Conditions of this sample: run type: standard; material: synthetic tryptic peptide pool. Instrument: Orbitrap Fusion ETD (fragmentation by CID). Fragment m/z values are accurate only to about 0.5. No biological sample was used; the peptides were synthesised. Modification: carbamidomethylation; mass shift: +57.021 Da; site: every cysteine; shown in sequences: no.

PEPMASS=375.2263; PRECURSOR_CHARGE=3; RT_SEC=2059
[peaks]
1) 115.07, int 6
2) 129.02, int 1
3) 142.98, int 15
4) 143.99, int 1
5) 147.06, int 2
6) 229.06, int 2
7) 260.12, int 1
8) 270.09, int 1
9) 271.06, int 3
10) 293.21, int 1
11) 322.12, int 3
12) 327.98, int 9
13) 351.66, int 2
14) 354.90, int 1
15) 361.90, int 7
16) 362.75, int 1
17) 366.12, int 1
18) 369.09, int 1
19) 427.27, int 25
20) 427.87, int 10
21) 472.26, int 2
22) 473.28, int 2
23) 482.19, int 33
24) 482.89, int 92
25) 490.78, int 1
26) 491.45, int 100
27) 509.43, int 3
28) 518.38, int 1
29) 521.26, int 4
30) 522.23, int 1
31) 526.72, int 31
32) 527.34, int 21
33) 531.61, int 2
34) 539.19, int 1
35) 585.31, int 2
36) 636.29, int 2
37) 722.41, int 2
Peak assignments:
* 472.26 = y4
* 722.41 = y6 +HL
* 361.90 = y6^2
* 427.27 = y7^2 +M
* 491.45 = y8^2 +Q
* 327.98 = y8^3
* 526.72 = y9^2 +A
* 351.66 = y9^3
* 142.98 = b2 +AA
* 271.06 = b3 +Q
* 539.19 = b5 +MH
* 521.26 = b5-H2O
* 115.07 = a2
* 522.23 = b5-H2O isotope
Proposed peptide: AAQMHLVLLK, 99%
Mods: none
Molecular formula: C51H90N14O12S
Monoisotopic mass: 1122.6583 Da
Share of listed intensity explained: 53%
Bond coverage: 6 of 9
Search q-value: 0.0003
Neutral mass: 1122.657 Da